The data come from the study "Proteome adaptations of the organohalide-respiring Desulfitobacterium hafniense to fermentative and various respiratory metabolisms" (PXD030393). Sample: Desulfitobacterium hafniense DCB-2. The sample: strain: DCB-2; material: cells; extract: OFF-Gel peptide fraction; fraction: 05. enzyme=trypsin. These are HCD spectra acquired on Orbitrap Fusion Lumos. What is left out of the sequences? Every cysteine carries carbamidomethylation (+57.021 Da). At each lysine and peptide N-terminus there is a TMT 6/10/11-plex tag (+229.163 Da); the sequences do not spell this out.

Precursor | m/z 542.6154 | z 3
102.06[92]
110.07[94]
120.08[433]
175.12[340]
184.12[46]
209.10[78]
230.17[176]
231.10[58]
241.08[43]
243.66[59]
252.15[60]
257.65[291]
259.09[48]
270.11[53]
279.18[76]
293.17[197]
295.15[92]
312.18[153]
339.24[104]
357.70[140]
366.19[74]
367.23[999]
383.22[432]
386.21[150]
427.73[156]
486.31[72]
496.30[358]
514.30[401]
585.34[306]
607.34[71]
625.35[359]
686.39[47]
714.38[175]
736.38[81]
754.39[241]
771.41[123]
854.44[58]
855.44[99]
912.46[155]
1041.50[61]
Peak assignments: y1 +R at 175.12, y2 +H at 312.18, y3 +A at 383.22, y4 +I at 496.30, y5 +E at 625.35, y6 +E at 754.39, y7 +T at 855.44, y8 +G at 912.46, y9 +E at 1041.50, b1 +H at 367.23, b1²⁺ at 184.12, b2 +F at 514.30, b2²⁺ at 257.65, b3 +A at 585.34, b3²⁺ at 293.17, b4 +E at 714.38, b4²⁺ at 357.70, b5 +G at 771.41, b5²⁺ at 386.21, y2-NH3 at 295.15, y3-NH3 at 366.19, y5-H2O at 607.34, y6-H2O at 736.38, b6-H2O at 854.44, b6-H2O²⁺ at 427.73, a1 at 339.24, a2 at 486.31, a4 at 686.39, AH internal at 209.10, TE internal at 231.10, EE-H2O internal at 241.08, EE internal at 259.09, imm(E) at 102.06, imm(H) at 110.07, imm(F) at 120.08, cleaved tag at 230.17
Candidates, best first:
1. HFAEGTEEIAHR [0.99]
Modified residues: only the fixed ones
Calculated mass: 1624.8161 Da
Precursor mass error: +5.1 ppm
Share of listed intensity explained: 96%
Cleavages seen: 11 of 11
Source protein: DUF4317 family protein (Dhaf_2494, B8FUA8)
Position in protein: 99-110
Precursor neutral mass: 1624.824 Da
Specificity: one end was not made by the enzyme